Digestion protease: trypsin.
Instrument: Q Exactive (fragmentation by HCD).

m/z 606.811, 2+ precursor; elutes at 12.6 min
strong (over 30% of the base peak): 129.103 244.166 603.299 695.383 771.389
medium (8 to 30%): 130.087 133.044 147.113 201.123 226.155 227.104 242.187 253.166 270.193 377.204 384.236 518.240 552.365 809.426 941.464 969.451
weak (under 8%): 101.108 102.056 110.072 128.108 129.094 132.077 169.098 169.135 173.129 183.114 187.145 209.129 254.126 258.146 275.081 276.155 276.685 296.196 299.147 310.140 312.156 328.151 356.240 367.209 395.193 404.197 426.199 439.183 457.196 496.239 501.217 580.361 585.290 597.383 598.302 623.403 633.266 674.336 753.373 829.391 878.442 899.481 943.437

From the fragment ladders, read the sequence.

Precursor neutral mass is 1211.607 Da (m/z 606.811, charge state 2+).

y series | from C-terminus | start H2O + H+ (19.018):
y1 147.113: +128.095 = K
y2 244.166: +97.053 = P
y3 404.197: +160.031 = C(+57.02)
y4 518.240: +114.043 = N
y5 633.266: +115.026 = D
y7 829.391: +196.125 = tentatively P + V, order unknown
y8 943.437: +114.046 = N
Delta (MH+ - last y): 269.18 = tentatively L/I + R, order unknown

b ladder, starting at 1.007 for a proton, read from the N-terminus:
b2 270.193: +269.186 = tentatively L/I + R, order unknown
b3 384.236: +114.043 = N
b5 580.361: +196.125 = tentatively P + V, order unknown
b6 695.383: +115.022 = D
b7 809.426: +114.043 = N
b8 969.451: +160.025 = C(+57.02)
What is left from the last b ion to MH+ less water: 225.15 = tentatively K + P, order unknown

These steps get as far as {269.186}N{196.125}DNC(+57.02)PK, leaving the gaps open.

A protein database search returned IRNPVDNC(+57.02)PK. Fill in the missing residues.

- IR: calculated 269.185, observed 269.186
- PV: calculated 196.121, observed 196.125
Total: 1211.608 Da calculated, 1211.607 Da from the precursor.

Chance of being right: 0.99
Fragment annotation: 101.108 imm(K), 129.103 y1-18, 130.087 y1-17, 133.044 imm(C(cam)), 147.113 y1, 226.155 y2-18, 244.166 y2, 253.166 b2-17, 270.193 b2, 312.156 int(PVD), 356.240 a3, 367.209 b3-17, 384.236 b3, 404.197 y3, 426.199 int(NPVD), 501.217 y4-17, 518.240 y4, 552.365 a5, 580.361 b5, 598.302 parent-17^2, 633.266 y5, 695.383 b6, 809.426 b7, 829.391 y7, 941.464 a8, 943.437 y8, 969.451 b8
Likely co-fragmented peptide: VTIKPAPETEK/2 at m/z 606.85, with 201.123 b2, 276.155 y2, 377.204 y3, 603.299 y5, 674.336 y6, 771.389 y7, 899.481 y8